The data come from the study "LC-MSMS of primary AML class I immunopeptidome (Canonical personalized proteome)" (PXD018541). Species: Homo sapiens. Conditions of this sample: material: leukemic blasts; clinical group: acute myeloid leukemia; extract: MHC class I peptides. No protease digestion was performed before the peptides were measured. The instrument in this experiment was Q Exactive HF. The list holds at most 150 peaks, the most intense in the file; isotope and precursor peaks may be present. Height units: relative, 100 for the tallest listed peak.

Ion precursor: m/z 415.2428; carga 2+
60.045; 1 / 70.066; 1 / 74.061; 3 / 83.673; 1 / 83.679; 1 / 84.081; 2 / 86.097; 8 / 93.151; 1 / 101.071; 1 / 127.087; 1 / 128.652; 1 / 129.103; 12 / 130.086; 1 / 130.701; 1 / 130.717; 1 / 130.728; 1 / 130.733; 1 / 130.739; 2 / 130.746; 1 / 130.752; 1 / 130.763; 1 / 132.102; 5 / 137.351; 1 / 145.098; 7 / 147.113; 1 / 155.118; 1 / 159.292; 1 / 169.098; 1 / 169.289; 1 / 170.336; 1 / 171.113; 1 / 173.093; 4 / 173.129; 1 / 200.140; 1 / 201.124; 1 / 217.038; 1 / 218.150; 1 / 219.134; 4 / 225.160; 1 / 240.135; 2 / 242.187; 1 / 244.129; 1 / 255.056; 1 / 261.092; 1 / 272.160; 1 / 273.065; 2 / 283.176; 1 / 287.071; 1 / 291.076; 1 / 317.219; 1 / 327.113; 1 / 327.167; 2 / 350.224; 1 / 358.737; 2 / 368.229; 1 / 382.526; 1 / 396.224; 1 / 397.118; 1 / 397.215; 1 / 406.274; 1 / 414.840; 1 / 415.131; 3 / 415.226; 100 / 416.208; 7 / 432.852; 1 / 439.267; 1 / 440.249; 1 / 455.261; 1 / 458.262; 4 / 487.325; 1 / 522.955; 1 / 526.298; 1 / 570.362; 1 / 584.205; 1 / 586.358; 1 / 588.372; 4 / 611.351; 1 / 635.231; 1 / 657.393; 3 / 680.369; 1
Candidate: TAAKPAASI
Certainty: 99%
Modifications: none
Chemical formula: C36H64N10O12
Calculated monoisotopic mass: 828.4705 Da
Precursor error: +0.6 ppm
Share of listed intensity explained: 24%
Backbone bonds with an ion: 5 of 8
Source protein: BUB3-interacting and GLEBS motif-containing protein ZNF207 (ZNF207, O43670)
Species: Homo sapiens
Residues whose order the peaks leave open: T1-A2, P5-A7
Interpreted peaks:
- 132.102: y1
- 219.134: y2
- 458.262: y5
- 586.358: y6
- 657.393: y7
- 173.093: b2
- 244.129: b3
- 611.351: b7
- 201.124: y2-H2O
- 272.160: y3-H2O
- 440.249: y5-H2O
- 680.369: b8-H2O
- 74.061: a1
- 145.098: a2
- 169.098: internal-PA
- 200.140: internal-AK
- 240.135: internal-PAA
- 327.167: internal-PAAS
- 368.229: internal-AAKP
- 60.045: imm. S
- 70.066: imm. P
- 84.081: imm. K-NH3
- 86.097: imm. L/I